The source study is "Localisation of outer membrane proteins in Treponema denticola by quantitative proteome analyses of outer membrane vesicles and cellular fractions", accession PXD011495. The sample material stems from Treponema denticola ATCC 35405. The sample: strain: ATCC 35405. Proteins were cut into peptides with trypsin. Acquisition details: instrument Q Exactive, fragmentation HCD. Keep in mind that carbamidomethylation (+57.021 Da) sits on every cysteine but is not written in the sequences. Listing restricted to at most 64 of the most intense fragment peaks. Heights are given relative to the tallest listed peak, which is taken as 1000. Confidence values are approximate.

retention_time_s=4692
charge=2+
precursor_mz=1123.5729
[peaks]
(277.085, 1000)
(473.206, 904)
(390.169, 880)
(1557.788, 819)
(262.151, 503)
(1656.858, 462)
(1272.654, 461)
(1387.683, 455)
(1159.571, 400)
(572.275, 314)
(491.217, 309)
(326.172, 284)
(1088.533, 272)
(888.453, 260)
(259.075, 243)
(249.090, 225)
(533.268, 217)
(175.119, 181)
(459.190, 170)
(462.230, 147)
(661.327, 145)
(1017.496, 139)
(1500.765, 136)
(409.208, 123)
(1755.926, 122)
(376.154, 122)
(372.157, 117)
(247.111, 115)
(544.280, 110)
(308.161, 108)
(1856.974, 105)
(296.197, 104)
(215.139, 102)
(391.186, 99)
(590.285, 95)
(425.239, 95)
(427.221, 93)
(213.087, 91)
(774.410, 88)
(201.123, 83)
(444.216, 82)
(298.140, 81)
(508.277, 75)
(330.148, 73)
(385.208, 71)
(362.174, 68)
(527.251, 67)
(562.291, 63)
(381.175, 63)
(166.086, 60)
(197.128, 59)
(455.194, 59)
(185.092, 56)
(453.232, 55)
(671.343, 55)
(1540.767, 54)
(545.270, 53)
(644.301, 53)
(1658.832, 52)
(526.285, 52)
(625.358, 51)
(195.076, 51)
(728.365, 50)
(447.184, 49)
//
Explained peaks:
| m/z | ion |
|---|---|
| 175.119 | y1+ +R |
| 262.151 | y2+ +S |
| 462.230 | y4+ +AE |
| 533.268 | y5+ +A |
| 661.327 | y6+ +Q |
| 774.410 | y7+ +L |
| 888.453 | y8+ +N |
| 1017.496 | y9+ +E |
| 1088.533 | y10+ +A |
| 1159.571 | y11+ +A |
| 1272.654 | y12+ +I |
| 1387.683 | y13+ +D |
| 1500.765 | y14+ +I |
| 1557.788 | y15+ +G |
| 1656.858 | y16+ +V |
| 1755.926 | y17+ +V |
| 1856.974 | y18+ +T |
| 277.085 | b2+ +M[Oxidation]E |
| 390.169 | b3+ +L |
| 491.217 | b4+ +T |
| 590.285 | b5+ +V |
| 444.216 | y4-H2O+ |
| 644.301 | y6-NH3+ |
| 1540.767 | y15-NH3+ |
| 213.087 | b2-CH4SO+ |
| 259.075 | b2-H2O+ |
| 326.172 | b3-CH4SO+ |
| 372.157 | b3-H2O+ |
| 427.221 | b4-CH4SO+ |
| 473.206 | b4-H2O+ |
| 526.285 | b5-CH4SO+ |
| 572.275 | b5-H2O+ |
| 625.358 | b6-CH4SO+ |
| 671.343 | b6-H2O+ |
| 728.365 | b7-H2O+ |
| 249.090 | a2+ |
| 362.174 | a3+ |
| 562.291 | a5+ |
| 197.128 | LT-H2O internal |
| 201.123 | TV internal |
| 215.139 | LT internal |
| 385.208 | VGID internal |
Rank 1: M[Oxidation]ELTVVGIDIAAENLQAAESR, probability 0.99
Mods: oxidation on M1
Calculated monoisotopic mass: 2245.1260 Da
Mass error: +2.3 ppm
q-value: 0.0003
Protein's organism: Treponema denticola
Observed mass: 2245.131 Da
Residues the ladder does not order: M1-E2, A18-E19